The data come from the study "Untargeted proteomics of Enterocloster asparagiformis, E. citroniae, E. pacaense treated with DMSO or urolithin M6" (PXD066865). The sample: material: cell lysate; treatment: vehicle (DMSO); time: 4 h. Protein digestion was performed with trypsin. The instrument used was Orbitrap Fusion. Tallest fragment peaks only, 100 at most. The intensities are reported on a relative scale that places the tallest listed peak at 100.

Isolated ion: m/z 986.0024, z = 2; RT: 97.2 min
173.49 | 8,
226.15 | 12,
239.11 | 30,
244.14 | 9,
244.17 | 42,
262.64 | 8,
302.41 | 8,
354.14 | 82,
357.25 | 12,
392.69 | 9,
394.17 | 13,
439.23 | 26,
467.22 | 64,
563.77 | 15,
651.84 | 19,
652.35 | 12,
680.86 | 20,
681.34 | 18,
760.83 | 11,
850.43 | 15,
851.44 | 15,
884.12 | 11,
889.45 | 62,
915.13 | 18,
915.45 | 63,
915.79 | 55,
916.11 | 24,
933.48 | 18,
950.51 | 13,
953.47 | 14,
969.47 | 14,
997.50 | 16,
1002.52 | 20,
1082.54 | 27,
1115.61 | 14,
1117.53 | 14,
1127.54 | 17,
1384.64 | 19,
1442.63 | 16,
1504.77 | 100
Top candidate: THDIPYEIIPGPQATYR
How sure: 90%
Chemical formula: C90H135N23O27 | Theoretical neutral mass: 1969.9898 Da | Matched intensity: 45% | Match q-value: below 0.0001 | Protein match: 4Fe-4S binding domain protein (CLOSTASPAR_04943, C0D6P5) | Species: [Clostridium] asparagiforme | Order not fixed by the main ion series: T1-H2, P5-E7, P10-A14, T15-R17
Interpreted peaks: 1504.77 = y13, 354.14 = b3, 467.22 = b4, 889.45 = y8, 239.11 = b2, 1082.54 = b9, 439.23 = y3, 1002.52 = y9, 1115.61 = y10, 969.47 = b8